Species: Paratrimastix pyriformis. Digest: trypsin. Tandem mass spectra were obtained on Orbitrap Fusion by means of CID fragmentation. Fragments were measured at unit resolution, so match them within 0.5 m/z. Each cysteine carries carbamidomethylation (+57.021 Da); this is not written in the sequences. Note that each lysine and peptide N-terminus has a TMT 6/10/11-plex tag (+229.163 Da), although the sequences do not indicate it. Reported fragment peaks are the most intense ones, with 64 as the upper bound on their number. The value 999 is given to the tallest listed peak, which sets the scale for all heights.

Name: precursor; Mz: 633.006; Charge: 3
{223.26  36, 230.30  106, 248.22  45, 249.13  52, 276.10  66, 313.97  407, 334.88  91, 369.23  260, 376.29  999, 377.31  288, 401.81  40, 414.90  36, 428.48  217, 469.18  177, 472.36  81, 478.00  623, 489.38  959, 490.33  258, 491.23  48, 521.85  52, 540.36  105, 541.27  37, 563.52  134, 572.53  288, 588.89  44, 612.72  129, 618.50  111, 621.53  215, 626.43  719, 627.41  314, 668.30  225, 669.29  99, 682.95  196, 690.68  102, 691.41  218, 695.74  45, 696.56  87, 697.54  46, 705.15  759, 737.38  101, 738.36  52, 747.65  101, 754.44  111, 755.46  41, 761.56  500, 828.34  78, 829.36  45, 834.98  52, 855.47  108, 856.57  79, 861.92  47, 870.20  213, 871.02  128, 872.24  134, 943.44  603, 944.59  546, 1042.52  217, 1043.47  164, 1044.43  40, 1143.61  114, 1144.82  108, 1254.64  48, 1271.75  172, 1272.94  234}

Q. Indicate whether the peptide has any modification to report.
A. No reportable modification.

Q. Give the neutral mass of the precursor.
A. Multiplying (m/z − 1.00728) by 3 gives a neutral mass of 1895.996 Da.

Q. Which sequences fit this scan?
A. FYQCDVTQHIK
How sure: very high

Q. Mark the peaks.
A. 376.29 is y1; 489.38 is y2; 626.43 is y3; 313.97 is y3++; 754.44 is y4; 855.47 is y5; 428.48 is y5++; 478.00 is y6++; 540.36 is b2; 668.30 is b3; 334.88 is b3++; 828.34 is b4; 943.44 is b5; 1042.52 is b6; 521.85 is b6++; 1143.61 is b7; 572.53 is b7++; 1271.75 is b8; 705.15 is b9++; 761.56 is b10++; 737.38 is y4-NH3; 563.52 is b7-H2O++; 1254.64 is b8-NH3; 472.36 is b5++ or y2-NH3; 490.33 is y2 isotope; 541.27 is b2 isotope; 627.41 is y3 isotope; 669.29 is b3 isotope; 738.36 is y4-NH3 isotope; 755.46 is y4 isotope; 829.36 is b4 isotope; 1043.47 is b6 isotope